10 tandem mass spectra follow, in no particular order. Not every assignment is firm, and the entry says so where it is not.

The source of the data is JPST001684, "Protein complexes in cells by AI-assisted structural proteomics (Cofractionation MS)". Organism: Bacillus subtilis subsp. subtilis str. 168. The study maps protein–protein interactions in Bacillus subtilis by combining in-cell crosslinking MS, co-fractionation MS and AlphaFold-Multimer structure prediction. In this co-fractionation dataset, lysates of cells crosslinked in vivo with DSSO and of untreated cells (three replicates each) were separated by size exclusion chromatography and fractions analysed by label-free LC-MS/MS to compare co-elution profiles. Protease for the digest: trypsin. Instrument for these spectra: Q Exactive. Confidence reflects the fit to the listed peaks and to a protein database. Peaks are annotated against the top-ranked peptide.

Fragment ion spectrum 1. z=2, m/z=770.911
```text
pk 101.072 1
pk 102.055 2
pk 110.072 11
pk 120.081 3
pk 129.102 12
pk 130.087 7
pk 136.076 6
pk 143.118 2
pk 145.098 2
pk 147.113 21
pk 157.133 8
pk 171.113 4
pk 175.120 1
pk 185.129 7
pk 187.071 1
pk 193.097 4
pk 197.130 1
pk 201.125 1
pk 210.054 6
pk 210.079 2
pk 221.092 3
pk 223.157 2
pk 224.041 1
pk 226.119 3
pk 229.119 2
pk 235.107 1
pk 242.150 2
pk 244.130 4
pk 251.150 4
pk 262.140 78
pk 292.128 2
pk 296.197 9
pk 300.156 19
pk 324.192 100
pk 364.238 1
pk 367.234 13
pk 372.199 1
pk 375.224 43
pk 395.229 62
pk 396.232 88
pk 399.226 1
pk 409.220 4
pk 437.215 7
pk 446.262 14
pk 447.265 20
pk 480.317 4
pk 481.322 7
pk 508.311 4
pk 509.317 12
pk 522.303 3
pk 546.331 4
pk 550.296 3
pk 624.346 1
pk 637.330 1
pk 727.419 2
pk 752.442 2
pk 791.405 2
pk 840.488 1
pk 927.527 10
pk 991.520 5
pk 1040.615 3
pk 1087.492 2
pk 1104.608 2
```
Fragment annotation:
175.120 y1 +R
791.405 y6
991.520 y8 +SI
1104.608 y9 +L
187.071 b2 +GE
300.156 b3 +L
437.215 b4 +H
550.296 b5 +L
637.330 b6 +S
372.199 y3-CH4SO
840.488 y7-CH4SO
927.527 y8-CH4SO
1040.615 y9-CH4SO
409.220 a4
522.303 a5
102.055 imm. E
110.072 imm. H
Best candidate: GELHLSILIENM[Oxidation]R - 90%
Chemical formula: C66H113N19O21S; Share of listed intensity explained: 12%; Bonds covered: 7 of 12; Precursor neutral mass: 1539.807 Da

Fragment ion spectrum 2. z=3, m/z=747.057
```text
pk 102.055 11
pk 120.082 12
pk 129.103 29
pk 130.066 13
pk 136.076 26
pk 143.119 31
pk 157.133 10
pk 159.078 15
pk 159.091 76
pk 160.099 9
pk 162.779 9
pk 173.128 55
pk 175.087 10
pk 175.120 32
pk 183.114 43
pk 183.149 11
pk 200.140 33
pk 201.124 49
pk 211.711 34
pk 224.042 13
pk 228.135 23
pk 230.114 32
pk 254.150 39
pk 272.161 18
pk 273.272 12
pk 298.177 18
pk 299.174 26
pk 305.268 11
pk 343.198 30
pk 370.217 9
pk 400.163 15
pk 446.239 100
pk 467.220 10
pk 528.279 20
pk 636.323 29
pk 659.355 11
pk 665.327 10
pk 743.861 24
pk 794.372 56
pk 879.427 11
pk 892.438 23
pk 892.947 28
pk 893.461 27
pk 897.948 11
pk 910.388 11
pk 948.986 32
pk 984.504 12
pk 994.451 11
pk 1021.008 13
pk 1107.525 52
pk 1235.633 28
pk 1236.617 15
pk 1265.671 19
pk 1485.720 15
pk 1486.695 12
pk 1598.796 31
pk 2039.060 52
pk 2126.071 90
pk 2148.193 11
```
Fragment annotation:
175.120 y1 +R
636.323 y4 +QWF
879.427 y6 +QD
994.451 y7 +D
1107.525 y8 +L
1235.633 y9 +K
1485.720 y11 +SY
1598.796 y12 +L
892.438 y14++ +NA
948.986 y15++ +I
984.504 y16++ +A
2039.060 y17 +A
2126.071 y18 +S
201.124 b2 +IS
272.161 b3 +A
343.198 b4 +A
183.114 b2-H2O
254.150 b3-H2O
173.128 a2
159.078 int(SA)
200.140 int(IN-CO)
228.135 int(IN)
230.114 int(SAA)
299.174 int(AIN)
120.082 imm. F
136.076 imm. Y
159.091 imm. W
892.947 y14++ M+1
Best candidate: ISAAINALSYKLDQDQWFR - 99%
Chemical formula: C102H155N27O30; Share of listed intensity explained: 61%; Bonds covered: 13 of 18; Precursor neutral mass: 2238.149 Da

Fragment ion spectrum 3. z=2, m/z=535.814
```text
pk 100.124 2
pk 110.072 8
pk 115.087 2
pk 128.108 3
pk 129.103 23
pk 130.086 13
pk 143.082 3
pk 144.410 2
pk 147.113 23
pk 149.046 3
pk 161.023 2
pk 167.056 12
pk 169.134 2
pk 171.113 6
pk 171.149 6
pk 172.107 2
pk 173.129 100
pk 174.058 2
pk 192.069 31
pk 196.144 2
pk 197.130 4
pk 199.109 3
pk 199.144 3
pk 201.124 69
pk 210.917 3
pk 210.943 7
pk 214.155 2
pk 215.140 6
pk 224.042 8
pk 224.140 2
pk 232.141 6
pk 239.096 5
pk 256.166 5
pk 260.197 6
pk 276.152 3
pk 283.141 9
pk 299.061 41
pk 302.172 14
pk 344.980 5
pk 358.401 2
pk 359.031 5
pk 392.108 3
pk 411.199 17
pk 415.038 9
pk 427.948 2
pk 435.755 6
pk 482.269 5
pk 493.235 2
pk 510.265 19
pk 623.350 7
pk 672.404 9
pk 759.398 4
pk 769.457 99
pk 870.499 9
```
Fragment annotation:
147.113 y1 +K
260.197 y2 +I
672.404 y6
769.457 y7 +P
870.499 y8 +T
435.755 y8++
201.124 b2 +SL
302.172 b3 +T
129.103 y1-H2O
130.086 y1-NH3
173.129 a2
171.113 int(TP-CO)
197.130 int(LT-H2O)
199.109 int(TP)
215.140 int(LT)
283.141 int(PGQ)
411.199 int(PGQQ)
510.265 int(PGQQV)
623.350 int(PGQQVI)
Best candidate: SLTPGQQVIK - 99%
Chemical formula: C47H83N13O15; Share of listed intensity explained: 68%; Bonds covered: 5 of 9; Precursor neutral mass: 1069.613 Da

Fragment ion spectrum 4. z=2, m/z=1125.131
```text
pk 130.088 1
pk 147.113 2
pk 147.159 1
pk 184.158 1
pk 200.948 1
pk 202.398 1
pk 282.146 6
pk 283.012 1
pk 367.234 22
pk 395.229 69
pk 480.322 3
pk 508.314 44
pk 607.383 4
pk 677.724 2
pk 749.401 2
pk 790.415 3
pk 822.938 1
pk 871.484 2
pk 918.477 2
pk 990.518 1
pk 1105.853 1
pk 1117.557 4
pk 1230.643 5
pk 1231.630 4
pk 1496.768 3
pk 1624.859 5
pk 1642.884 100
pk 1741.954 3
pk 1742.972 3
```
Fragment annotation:
147.113 y1 +K
790.415 y6
918.477 y7 +Q
1117.557 y9 +AQ
1230.643 y10 +L
1642.884 y14
1741.954 y15 +V
871.484 y15++
282.146 b3 +[Gln->pyro-Glu]-QVA
395.229 b4 +L
508.314 b5 +L
607.383 b6 +V
130.088 y1-NH3
367.234 a4
480.322 a5
1742.972 y15 M+1
Best candidate: [Gln->pyro-Glu]-QVALLVPTTILAQQHYETIK - 90%
Chemical formula: C104H169N25O30; Share of listed intensity explained: 91%; Bonds covered: 9 of 19; Precursor neutral mass: 2248.247 Da

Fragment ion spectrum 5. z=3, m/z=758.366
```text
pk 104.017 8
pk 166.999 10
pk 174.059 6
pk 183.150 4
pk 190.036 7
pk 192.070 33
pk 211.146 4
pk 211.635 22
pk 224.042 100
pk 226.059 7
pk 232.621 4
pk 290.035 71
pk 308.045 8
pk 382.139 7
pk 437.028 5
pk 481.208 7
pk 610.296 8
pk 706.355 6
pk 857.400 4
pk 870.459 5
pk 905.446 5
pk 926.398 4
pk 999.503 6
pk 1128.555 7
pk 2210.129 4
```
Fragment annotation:
706.355 y7
905.446 y9 +AQ
382.139 b3 +EDH
481.208 b4 +V
926.398 b8-H2O
Best candidate: EDHVYVNSVDPLAQGGTAWSK - 60%
Precursor neutral mass: 2272.076 Da

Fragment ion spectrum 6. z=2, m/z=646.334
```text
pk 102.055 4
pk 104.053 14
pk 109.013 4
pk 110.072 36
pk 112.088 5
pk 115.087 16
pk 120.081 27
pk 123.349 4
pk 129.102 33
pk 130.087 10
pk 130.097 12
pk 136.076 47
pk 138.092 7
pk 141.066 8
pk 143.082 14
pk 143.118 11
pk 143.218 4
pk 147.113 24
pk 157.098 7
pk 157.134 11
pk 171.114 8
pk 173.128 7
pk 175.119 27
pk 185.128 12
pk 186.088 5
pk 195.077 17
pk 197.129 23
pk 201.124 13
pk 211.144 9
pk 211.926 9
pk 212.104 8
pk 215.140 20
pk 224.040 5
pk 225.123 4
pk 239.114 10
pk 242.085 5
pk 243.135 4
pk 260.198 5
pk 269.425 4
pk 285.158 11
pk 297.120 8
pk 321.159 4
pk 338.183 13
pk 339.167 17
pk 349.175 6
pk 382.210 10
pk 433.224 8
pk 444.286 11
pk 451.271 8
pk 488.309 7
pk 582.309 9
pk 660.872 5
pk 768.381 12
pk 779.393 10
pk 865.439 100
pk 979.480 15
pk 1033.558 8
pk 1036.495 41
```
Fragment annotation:
175.119 y1 +R
338.183 y2 +Y
451.271 y3 +I
582.309 y4 +M
768.381 y5 +W
865.439 y6 +P
433.224 y6++
979.480 y7 +N
1036.495 y8 +G
143.082 b2 +AA
321.159 y2-NH3
115.087 a2
143.118 int(LG-CO)
157.134 int(AL-CO)
171.114 int(LG)
185.128 int(AL)
212.104 int(NP)
285.158 int(LGN)
382.210 int(LGNP)
104.053 imm. M
112.088 imm. R-NH3
136.076 imm. Y
Best candidate: AALGNPWMIYR - 99%
Chemical formula: C60H90N16O14S; Share of listed intensity explained: 51%; Bonds covered: 9 of 10; Precursor neutral mass: 1290.653 Da

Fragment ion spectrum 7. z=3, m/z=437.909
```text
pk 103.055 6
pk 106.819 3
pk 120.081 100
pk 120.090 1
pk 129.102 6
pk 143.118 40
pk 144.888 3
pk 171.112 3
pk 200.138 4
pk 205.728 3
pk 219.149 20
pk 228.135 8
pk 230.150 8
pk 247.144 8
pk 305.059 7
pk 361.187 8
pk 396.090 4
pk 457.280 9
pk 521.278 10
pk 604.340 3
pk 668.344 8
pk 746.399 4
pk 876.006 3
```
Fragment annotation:
521.278 y5
668.344 y6 +F
171.112 b2 +GI
129.102 y1-H2O
230.150 y2-CH4SO
457.280 y5-CH4SO
143.118 a2
200.138 int(NI-CO)
219.149 int(FV-CO)
228.135 int(NI)
247.144 int(FV)
361.187 int(FVN)
120.081 imm. F
Best candidate: GIFVNIFGGIM[Oxidation]K - 90%
Chemical formula: C62H98N14O15S; Share of listed intensity explained: 86%; Bonds covered: 3 of 11; Precursor neutral mass: 1310.705 Da

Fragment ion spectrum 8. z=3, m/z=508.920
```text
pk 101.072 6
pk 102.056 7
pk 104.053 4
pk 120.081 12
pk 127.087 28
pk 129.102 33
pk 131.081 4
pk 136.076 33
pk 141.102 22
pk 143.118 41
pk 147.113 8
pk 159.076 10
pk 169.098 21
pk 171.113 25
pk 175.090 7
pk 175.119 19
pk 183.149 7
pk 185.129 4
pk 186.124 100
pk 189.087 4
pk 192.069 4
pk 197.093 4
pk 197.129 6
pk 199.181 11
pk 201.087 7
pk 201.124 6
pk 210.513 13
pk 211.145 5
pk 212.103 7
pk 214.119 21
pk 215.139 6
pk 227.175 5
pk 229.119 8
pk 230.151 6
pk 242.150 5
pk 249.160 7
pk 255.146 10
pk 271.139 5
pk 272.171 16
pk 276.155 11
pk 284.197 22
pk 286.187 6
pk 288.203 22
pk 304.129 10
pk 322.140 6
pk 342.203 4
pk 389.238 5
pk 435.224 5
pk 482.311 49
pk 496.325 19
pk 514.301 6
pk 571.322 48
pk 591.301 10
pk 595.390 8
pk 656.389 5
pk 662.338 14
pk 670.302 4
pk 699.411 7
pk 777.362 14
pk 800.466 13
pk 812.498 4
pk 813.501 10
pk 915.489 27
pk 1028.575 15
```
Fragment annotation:
147.113 y1 +K
276.155 y2 +E
389.238 y3 +I
591.301 y5 +SD
662.338 y6 +A
777.362 y7 +D
159.076 b2 +AS
322.140 b3 +Y
435.224 b4 +I
129.102 y1-H2O
304.129 b3-H2O
131.081 a2
102.056 imm. E
136.076 imm. Y
Best candidate: ASYIAELDASDIEK - 90%
Chemical formula: C66H105N15O26; Share of listed intensity explained: 19%; Bonds covered: 9 of 13; Precursor neutral mass: 1523.738 Da

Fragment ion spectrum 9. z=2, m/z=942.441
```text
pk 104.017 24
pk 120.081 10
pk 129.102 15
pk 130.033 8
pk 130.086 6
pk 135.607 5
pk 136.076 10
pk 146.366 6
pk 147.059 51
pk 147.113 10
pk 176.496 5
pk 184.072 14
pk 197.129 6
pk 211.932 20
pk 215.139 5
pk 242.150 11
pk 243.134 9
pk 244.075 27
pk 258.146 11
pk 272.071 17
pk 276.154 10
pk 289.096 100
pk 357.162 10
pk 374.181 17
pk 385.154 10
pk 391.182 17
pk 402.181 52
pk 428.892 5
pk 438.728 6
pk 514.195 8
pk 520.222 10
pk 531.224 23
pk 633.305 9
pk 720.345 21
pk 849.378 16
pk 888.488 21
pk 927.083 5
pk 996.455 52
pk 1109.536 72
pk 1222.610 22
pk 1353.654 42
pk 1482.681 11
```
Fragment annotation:
147.113 y1 +K
276.154 y2 +E
391.182 y3 +D
520.222 y4 +E
633.305 y5 +L
720.345 y6 +S
849.378 y7 +E
996.455 y8 +F
1109.536 y9 +L
1222.610 y10 +I
1353.654 y11 +M
1482.681 y12 +E
289.096 b2 +C[+71.0371]N
402.181 b3 +L
531.224 b4 +E
129.102 y1-H2O
130.086 y1-NH3
258.146 y2-H2O
272.071 b2-NH3
385.154 b3-NH3
514.195 b4-NH3
147.059 a1
374.181 a3
215.139 int(LE-CO)
243.134 int(LE)
120.081 imm. F
Best candidate: C[+71.0371]NLEMILFESLEDEK - 90%
Precursor neutral mass: 1882.867 Da

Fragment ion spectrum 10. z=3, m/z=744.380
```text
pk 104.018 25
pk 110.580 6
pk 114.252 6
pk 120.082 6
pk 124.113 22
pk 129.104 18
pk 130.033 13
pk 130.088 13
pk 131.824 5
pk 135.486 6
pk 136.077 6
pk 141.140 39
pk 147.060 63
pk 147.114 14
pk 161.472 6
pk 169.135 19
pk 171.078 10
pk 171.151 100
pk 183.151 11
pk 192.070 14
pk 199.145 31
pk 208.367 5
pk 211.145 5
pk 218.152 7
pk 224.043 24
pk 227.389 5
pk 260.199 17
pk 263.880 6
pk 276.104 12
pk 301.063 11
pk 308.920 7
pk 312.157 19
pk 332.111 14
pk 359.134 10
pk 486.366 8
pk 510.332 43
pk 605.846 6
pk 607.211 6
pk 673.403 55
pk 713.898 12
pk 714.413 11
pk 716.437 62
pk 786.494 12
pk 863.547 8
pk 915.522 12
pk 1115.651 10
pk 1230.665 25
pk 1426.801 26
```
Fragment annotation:
147.114 y1 +K
260.199 y2 +L
486.366 y4 +LL
786.494 y6 +YH
915.522 y7 +E
1115.651 y9 +SL
1230.665 y10 +D
1426.801 y12 +PV
713.898 y12++
199.145 b2 +VV
129.104 y1-H2O
130.088 y1-NH3
171.151 a2
312.157 int(DPV)
332.111 int(TDD)
136.077 imm. Y
Best candidate: VVC[+71.0371]TTDDPVDSLEYHLLLK - 90%
Precursor neutral mass: 2230.118 Da